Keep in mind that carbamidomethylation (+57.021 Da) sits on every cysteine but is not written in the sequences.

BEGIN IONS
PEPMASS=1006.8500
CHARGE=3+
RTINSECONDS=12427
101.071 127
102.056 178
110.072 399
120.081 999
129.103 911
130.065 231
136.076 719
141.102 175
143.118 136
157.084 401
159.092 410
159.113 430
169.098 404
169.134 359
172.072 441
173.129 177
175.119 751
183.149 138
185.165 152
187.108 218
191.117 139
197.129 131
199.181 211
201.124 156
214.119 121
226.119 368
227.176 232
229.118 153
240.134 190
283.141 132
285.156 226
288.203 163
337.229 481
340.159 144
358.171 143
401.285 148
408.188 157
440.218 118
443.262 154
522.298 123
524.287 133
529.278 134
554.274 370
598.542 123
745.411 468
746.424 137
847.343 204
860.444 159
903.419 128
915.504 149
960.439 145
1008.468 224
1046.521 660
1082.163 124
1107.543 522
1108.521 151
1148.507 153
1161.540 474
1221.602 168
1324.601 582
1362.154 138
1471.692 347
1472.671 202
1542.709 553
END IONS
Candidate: (+43.01)-YGGFLLGVRSVNGLAFYDWDNTELIR [good, 90%]
PTMs: carbamylation on the N-terminus
Elemental formula: C139H204N36O40
Calculated monoisotopic mass: 3017.5036 Da
Organism: Homo sapiens
Order taken from the database: Y1-L14, N21-E23
Annotation: 175.119 (y_1), 288.203 (y_2), 401.285 (y_3), 745.411 (y_6), 860.444 (y_7), 1046.521 (y_8), 1161.540 (y_9), 1324.601 (y_10), 1471.692 (y_11), 1542.709 (y_12), 285.156 (int(NGL)), 358.171 (int(SVNG)), 102.056 (Imm-E), 120.081 (Imm-F), 136.076 (Imm-Y), 159.092 (Imm-W)

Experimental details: Sample source (organism): Homo sapiens. Recorded for this sample: material: peripheral blood mononuclear cells; treatment: untreated control; extract: cytoplasmic proteins; method: LC-MS/MS, Q Exactive. Fragmented by HCD.